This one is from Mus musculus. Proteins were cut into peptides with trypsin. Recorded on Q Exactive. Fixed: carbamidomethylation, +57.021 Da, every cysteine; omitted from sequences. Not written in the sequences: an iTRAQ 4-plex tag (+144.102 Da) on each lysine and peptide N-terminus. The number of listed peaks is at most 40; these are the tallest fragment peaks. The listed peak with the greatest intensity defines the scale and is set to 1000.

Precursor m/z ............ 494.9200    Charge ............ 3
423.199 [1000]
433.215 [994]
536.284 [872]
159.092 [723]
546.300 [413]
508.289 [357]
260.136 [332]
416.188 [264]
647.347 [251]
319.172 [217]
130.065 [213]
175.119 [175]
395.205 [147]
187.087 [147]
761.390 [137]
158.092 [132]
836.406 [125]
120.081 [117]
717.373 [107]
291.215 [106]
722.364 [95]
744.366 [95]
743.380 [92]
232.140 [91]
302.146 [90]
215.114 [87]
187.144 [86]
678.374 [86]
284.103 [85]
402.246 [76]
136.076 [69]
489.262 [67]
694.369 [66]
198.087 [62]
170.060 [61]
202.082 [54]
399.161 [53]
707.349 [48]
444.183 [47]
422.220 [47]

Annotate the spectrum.
y1 +R = 175.119 | y2 +G = 232.140 | y3 +S = 319.172 | y4 +N = 433.215 | y5 +L = 546.300 | y6 +T = 647.347 | y7 +N = 761.390 | b1 +D = 260.136 | b2 +Y = 423.199 | b3 +I = 536.284 | b4 +W = 722.364 | b5 +N = 836.406 | y1-NH3 = 158.092 | y2-NH3 = 215.114 | y3-NH3 = 302.146 | y4-NH3 = 416.188 | y7-H2O = 743.380 | y7-NH3 = 744.366 | a2 = 395.205 | a3 = 508.289 | a4 = 694.369 | int(NS) = 202.082 | imm. Y = 136.076 | imm. W = 159.092

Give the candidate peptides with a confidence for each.
1) DYIWNTLNSGR | firm, 99%

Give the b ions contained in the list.
b1, b2, b3, b4 and b5.